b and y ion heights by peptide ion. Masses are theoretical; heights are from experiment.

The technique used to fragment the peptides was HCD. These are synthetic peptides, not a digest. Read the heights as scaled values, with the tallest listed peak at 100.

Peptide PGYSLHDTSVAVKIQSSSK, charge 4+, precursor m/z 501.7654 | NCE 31
{147.113, 49} [y1]
{155.081, 25} [b2]
{234.145, 10} [y2]
{318.145, 5} [b3]
{321.177, 8} [y3]
{325.179, 5} [y6^2]
{328.164, 22} [b6^2]
{385.677, 36} [b7^2]
{389.227, 22} [y7^2]
{405.177, 8} [b4]
{408.209, 31} [y4]
{436.201, 15} [b8^2]
{438.761, 7} [y8^2]
{474.280, 16} [y9^2]
{479.717, 17} [b9^2]
{490.265, 23} [b14^3]
{496.267, 33} [y14^3]
{518.261, 25} [b5]
{523.814, 16} [y10^2]
{529.251, 20} [b10^2]
{536.267, 40} [y5]
{562.972, 13} [y16^3]
{564.770, 27} [b11^2]
{567.330, 21} [y11^2]
{614.304, 14} [b12^2]
{617.327, 24} [y17^3]
{617.854, 28} [y12^2]
{636.334, 100} [y18^3]
{649.352, 79} [y6]
{655.320, 11} [b6]
{675.367, 50} [y13^2]
{678.351, 5} [b13^2]
{743.897, 27} [y14^2]
{777.446, 38} [y7]
{800.439, 6} [y15^2]
{843.955, 8} [y16^2]
{876.515, 14} [y8]
{947.552, 15} [y9]
{958.427, 9} [b9]
{1057.495, 6} [b10]
{1128.532, 17} [b11]
{1227.600, 7} [b12]

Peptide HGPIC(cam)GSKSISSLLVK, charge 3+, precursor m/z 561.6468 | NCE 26
{147.113, 50} [y1]
{195.088, 33} [b2]
{246.181, 23} [y2]
{405.224, 22} [b4]
{462.721, 17} [b9^2]
{519.263, 8} [b10^2]
{565.255, 7} [b5]
{646.413, 24} [y6]
{662.838, 28} [b13^2]
{709.309, 32} [b7]
{719.380, 52} [b14^2]
{744.926, 70} [y14^2]
{759.497, 10} [y7]
{768.914, 22} [b15^2]
{773.437, 100} [y15^2]
{837.404, 17} [b8]
{846.529, 45} [y8]

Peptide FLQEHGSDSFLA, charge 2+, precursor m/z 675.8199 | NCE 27
{203.139, 42} [y2]
{261.160, 10} [b2]
{350.207, 2} [y3]
{389.218, 2} [b3]
{437.239, 1} [y4]
{457.704, 2} [b8^2]
{501.220, 15} [b9^2]
{574.754, 20} [b10^2]
{631.296, 9} [b11^2]
{655.320, 3} [b5]
{712.341, 2} [b6]
{799.373, 3} [b7]
{833.379, 1} [y8]
{914.400, 9} [b8]
{962.421, 1} [y9]
{1001.432, 41} [b9]
{1090.480, 4} [y10]
{1148.501, 100} [b10]
{1203.564, 1} [y11]
{1261.585, 3} [b11]

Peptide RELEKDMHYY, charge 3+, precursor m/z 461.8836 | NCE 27
{182.081, 11} [y1]
{286.151, 5} [b2]
{345.145, 14} [y2]
{386.203, 8} [b6^2]
{399.235, 12} [b3]
{428.687, 3} [y6^2]
{451.724, 3} [b7^2]
{482.203, 4} [y3]
{520.253, 100} [b8^2]
{528.278, 19} [b4]
{601.785, 18} [b9^2]
{613.244, 4} [y4]
{656.373, 2} [b5]
{728.271, 9} [y5]
{771.400, 3} [b6]
{856.366, 4} [y6]
{902.440, 2} [b7]

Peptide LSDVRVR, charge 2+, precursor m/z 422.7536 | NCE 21
{175.119, 9} [y1]
{201.123, 7} [b2]
{265.182, 100} [y4^2]
{322.696, 4} [y5^2]
{366.212, 14} [y6^2]
{571.320, 3} [b5]
{644.384, 5} [y5]
{670.388, 7} [b6]
{731.416, 13} [y6]

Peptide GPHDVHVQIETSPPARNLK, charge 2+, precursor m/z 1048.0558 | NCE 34
{147.113, 12} [y1]
{155.081, 10} [b2]
{292.140, 36} [b3]
{407.167, 100} [b4]
{506.236, 100} [b5]
{643.295, 90} [b6]
{742.363, 75} [b7]
{795.484, 89} [y7]
{844.976, 25} [y15^2]
{870.422, 41} [b8]
{882.516, 33} [y8]
{902.489, 28} [y16^2]
{971.019, 68} [y17^2]
{975.003, 13} [b18^2]
{983.563, 73} [y9]
{1112.606, 59} [y10]
{1225.690, 65} [y11]
{1300.628, 14} [b12]
{1353.749, 99} [y12]
{1452.817, 72} [y13]
{1589.876, 86} [y14]
{1688.944, 28} [y15]

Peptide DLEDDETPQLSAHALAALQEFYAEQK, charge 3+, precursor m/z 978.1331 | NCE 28
{147.113, 2} [y1]
{229.118, 52} [b2]
{275.171, 9} [y2]
{358.161, 19} [b3]
{404.214, 8} [y3]
{473.188, 11} [b4]
{475.251, 12} [y4]
{521.746, 1} [y8^2]
{588.215, 9} [b5]
{638.314, 11} [y5]
{717.257, 10} [b6]
{761.836, 1} [b14^2]
{785.383, 12} [y6]
{809.915, 4} [y14^2]
{818.305, 12} [b7]
{845.433, 4} [y15^2]
{853.897, 2} [b16^2]
{888.949, 8} [y16^2]
{914.425, 14} [y7]
{945.491, 7} [y17^2]
{1009.521, 3} [y18^2]
{1042.484, 15} [y8]
{1058.047, 100} [y19^2]
{1108.571, 32} [y20^2]
{1155.568, 9} [y9]
{1173.092, 14} [y21^2]
{1226.605, 11} [y10]
{1230.606, 20} [y22^2]
{1288.119, 32} [y23^2]
{1297.642, 12} [y11]
{1352.641, 22} [y24^2]
{1410.726, 7} [y12]
{1481.763, 4} [y13]
{1618.822, 3} [y14]
{1776.891, 2} [y16]